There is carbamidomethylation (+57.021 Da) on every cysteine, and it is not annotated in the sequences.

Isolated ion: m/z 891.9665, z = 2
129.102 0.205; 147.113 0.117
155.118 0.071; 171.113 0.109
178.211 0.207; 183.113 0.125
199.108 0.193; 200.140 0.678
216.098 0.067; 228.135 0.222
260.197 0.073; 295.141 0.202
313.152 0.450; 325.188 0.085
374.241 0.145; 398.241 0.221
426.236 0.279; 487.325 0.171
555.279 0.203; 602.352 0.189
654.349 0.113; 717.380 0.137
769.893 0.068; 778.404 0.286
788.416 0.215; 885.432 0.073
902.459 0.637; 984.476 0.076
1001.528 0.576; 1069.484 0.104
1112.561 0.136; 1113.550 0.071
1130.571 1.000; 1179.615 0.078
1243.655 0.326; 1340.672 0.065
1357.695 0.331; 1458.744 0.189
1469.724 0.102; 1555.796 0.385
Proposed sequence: [Acetyl]-LPTWIEVNADDLNIK
Estimated probability: 99%
Matched intensity: 59%
Measured neutral mass: 1781.918 Da
Order not shown by the fragments: L1-W4
Peak identities: 129.102 -> y1-H2O; 147.113 -> y1; 171.113 -> internal PT-CO; 199.108 -> internal PT; 200.140 -> internal LN-CO; 228.135 -> internal LN; 260.197 -> y2; 374.241 -> y3; 487.325 -> y4; 602.352 -> y5; 717.380 -> y6; 788.416 -> y7; 885.432 -> y8-NH3; 902.459 -> y8; 1001.528 -> y9; 1112.561 -> y10-H2O; 1113.550 -> y10-NH3; 1130.571 -> y10; 1243.655 -> y11

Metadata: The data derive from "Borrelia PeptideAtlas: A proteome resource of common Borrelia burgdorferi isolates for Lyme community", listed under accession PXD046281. Species: Borreliella burgdorferi. Sample details: run type: fraction series; strain: B31-5A4; extract: total proteome, high pH reversed-phase fractionation; fraction: fraction 2.